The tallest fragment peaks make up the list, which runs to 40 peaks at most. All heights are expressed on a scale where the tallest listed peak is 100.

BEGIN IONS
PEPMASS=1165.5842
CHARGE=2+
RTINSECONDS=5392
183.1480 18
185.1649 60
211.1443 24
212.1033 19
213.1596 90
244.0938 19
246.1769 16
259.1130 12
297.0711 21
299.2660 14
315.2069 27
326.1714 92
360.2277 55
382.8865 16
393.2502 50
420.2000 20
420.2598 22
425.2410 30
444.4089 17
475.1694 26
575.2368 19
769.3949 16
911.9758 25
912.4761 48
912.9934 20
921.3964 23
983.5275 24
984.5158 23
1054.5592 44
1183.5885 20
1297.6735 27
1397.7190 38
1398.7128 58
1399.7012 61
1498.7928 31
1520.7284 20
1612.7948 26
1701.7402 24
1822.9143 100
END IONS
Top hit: VLFC(+45.99)PLDVTNQASFENIFVK [90%]
Elemental formula: C107H164N24O30S2; Explained intensity: 45%; Bonds covered: 7 of 19; Organism: Diaphorina citri; Measured neutral mass: 2329.154 Da
Explained peaks: 326.1714 [int(PLD)]; 213.1596 [b_2]; 185.1649 [a_2]; 1398.7128 [y_12 13C]; 360.2277 [b_3]; 393.2502 [y_3]; 1054.5592 [y_9]; 1397.7190 [y_12]; 425.2410 [int(PLDV)]; 475.1694 [int(C(+45.99)PLD)]; 983.5275 [y_8]; 246.1769 [y_2]

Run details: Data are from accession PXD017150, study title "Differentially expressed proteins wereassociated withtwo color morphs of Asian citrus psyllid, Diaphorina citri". Origin (species): Diaphorina citri. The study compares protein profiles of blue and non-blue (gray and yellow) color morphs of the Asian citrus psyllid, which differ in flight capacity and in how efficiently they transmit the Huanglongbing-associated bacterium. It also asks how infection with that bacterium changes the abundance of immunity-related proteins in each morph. Proteolytic enzyme: trypsin. Acquisition was done on Q Exactive.